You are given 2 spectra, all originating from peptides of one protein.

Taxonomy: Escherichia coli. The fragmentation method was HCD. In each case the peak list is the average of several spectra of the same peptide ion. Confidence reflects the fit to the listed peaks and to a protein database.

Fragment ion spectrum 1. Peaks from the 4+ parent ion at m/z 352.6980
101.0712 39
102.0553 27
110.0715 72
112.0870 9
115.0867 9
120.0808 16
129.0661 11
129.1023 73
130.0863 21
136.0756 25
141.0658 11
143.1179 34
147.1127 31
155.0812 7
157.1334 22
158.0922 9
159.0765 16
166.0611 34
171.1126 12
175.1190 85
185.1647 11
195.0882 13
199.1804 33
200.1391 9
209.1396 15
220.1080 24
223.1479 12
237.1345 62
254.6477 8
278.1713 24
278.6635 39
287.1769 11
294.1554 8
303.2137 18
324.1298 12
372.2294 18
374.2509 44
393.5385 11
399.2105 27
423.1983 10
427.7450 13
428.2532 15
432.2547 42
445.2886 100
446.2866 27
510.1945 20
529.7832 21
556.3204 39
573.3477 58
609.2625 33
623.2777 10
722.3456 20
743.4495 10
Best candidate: LVHGEEGLQAAKR (prob. 99%)
Interpreted peaks: 101.0712 Q immonium; 102.0553 E immonium; 110.0715 H immonium; 112.0870 R-NH3 immonium; 143.1179 internal GL-CO; 158.0922 y1-NH3; 171.1126 internal GL; 175.1190 y1; 185.1647 a2; 195.0882 internal HG; 200.1391 internal AK; 209.1396 internal VH-CO; 223.1479 y4²⁺; 237.1345 internal VH; 278.6635 y5-NH3²⁺; 287.1769 y5²⁺; 294.1554 internal VHG; 303.2137 y2; 324.1298 internal HGE; 372.2294 y7²⁺; 374.2509 y3; 399.2105 y11³⁺; 423.1983 internal VHGE; 427.7450 y8-H2O²⁺; 445.2886 y4; 446.2866 y4+i; 529.7832 y10²⁺; 556.3204 y5-NH3; 573.3477 y5; 722.3456 b7; 743.4495 y7

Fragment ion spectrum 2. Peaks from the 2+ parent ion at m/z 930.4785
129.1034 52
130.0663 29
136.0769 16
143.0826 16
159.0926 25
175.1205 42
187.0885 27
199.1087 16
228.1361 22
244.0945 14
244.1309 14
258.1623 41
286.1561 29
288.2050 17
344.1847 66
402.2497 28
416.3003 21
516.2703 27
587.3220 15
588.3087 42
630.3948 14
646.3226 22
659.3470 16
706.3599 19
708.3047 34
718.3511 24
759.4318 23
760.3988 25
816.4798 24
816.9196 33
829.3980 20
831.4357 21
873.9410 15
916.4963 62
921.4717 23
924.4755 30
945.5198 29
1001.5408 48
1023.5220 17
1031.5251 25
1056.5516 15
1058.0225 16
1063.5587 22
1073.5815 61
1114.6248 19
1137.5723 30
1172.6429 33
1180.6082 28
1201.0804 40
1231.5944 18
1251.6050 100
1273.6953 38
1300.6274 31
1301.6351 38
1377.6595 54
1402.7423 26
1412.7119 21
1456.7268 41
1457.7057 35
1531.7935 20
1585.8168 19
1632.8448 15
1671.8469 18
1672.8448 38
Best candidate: LNTEETVQEWVDKIR (prob. 99%)
Interpreted peaks: 159.0926 W immonium; 175.1205 y1; 228.1361 b2; 288.2050 y2; 416.3003 y3; 630.3948 y5; 816.4798 y6; 816.9196 y13²⁺; 873.9410 y14²⁺; 921.4717 precursor-H2O²⁺; 945.5198 y7; 1056.5516 y8-NH3; 1073.5815 y8; 1172.6429 y9; 1273.6953 y10; 1402.7423 y11; 1531.7935 y12; 1632.8448 y13

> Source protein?
Tyrosine--tRNA ligase (tyrS, P0AGJ9).

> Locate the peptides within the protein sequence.
LNTEETVQEWVDKIR (91-105), LVHGEEGLQAAKR (310-322).

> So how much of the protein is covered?
7% of the protein: 28 of 424 residues.